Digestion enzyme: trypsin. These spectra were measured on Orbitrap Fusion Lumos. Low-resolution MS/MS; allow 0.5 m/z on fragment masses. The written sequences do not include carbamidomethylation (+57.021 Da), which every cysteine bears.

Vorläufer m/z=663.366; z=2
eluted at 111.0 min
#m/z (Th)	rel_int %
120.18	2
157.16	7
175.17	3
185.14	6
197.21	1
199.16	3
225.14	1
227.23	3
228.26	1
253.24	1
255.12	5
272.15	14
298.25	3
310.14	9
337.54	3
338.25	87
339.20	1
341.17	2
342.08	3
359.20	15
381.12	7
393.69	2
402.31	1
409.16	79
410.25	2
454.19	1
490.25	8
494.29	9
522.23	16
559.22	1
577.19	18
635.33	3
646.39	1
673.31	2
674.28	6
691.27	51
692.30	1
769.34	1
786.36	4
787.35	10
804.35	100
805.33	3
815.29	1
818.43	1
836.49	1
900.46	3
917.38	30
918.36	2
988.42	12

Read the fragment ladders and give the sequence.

For the precursor at m/z 663.366 in charge state 2+, the neutral mass is 1324.717 Da.

The y series goes from the C-terminus, and its starting value is water plus a proton (19.018):
y1 175.17: +156.15 = R
y2 272.15: +96.98 = P
y3 359.20: +87.05 = S
y4 490.25: +131.05 = M
y5 577.19: +86.94 = S
y6 691.27: +114.08 = N
y7 804.35: +113.08 = L/I
y8 917.38: +113.03 = L/I
y9 988.42: +71.04 = A
The gap from the last y ion to the whole peptide (MH+) is 337.30, which corresponds to an unread stretch

Take a proton (1.007) as the start and read the b series from the N-terminus:
b? 338.25: +337.24 = an unread stretch
b? 409.16: +70.91 = A
b? 522.23: +113.07 = L/I
b? 635.33: +113.10 = L/I

That gives [337.24]ALLNSMSPR; these steps do not settle the rest. L = Leu or Ile.

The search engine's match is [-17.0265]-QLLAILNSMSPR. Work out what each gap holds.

337.24 Da is [-17.0265]-QLL, whose residues add up to 337.200.
Whole peptide: calculated 1324.717 Da, measured 1324.717.

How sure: 0.99
Annotated peaks: y1+ = 175.17; y2+ = 272.15; y3+ = 359.20; y4+ = 490.25; y5+ = 577.19; y6+ = 691.27; y7+ = 804.35; y8+ = 917.38; y9+ = 988.42; b3+ = 338.25; b4+ = 409.16; b5+ = 522.23; b6+ = 635.33; y1-H2O+ = 157.16; y2-NH3+ = 255.12; y3-NH3+ = 342.08; y6-NH3+ = 674.28; y7-H2O+ = 786.36; y7-NH3+ = 787.35; y8-NH3+ = 900.46; b8-H2O+ = 818.43; a3+ = 310.14; a4+ = 381.12; a5+ = 494.29; b4+ iso1 = 410.25; y6+ iso1 = 692.30; y7+ iso1 = 805.33; y8+ iso1 = 918.36